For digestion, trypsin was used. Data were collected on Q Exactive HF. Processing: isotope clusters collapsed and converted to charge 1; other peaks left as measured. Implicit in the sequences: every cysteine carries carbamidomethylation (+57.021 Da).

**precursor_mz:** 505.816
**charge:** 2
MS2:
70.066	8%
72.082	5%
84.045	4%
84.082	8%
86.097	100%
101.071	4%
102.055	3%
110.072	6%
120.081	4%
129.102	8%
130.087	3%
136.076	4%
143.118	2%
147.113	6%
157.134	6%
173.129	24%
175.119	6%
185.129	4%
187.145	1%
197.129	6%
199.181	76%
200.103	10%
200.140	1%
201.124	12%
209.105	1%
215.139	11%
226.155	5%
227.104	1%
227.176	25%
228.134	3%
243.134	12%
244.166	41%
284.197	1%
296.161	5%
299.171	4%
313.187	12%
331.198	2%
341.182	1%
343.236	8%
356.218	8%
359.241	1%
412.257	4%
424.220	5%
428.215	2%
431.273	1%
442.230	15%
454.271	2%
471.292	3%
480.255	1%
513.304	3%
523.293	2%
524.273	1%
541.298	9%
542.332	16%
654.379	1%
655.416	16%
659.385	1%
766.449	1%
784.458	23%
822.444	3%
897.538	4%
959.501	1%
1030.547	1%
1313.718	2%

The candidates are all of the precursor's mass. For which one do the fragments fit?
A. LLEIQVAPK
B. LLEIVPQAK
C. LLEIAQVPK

Answer: C, LLEIAQVPK. Matched b and y ions stand at 8 for A, 7 for B and 10 for C.

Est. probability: 0.99
Assignments: 147.11 = y1, 244.17 = y2, 343.24 = y3, 471.29 = y4, 542.33 = y5, 655.42 = y6, 784.46 = y7, 897.54 = y8, 227.18 = b2, 356.22 = b3, 129.10 = y1-H2O, 130.09 = y1-NH3, 226.16 = y2-H2O, 454.27 = y4-NH3, 766.45 = y7-H2O, 199.18 = a2, 157.13 = internal IA-CO, 185.13 = internal IA, 197.13 = internal VP, 200.10 = internal AQ, 200.14 = internal QV-CO, 215.14 = internal LE-CO, 228.13 = internal QV, 243.13 = internal LE, 299.17 = internal AQV, 313.19 = internal IAQ, 412.26 = internal IAQV, 442.23 = internal EIAQ, 70.07 = imm. P, 72.08 = imm. V, 84.05 = imm. E-H2O, 84.08 = imm. K-NH3, 86.10 = imm. L/I, 101.07 = imm. Q, 102.06 = imm. E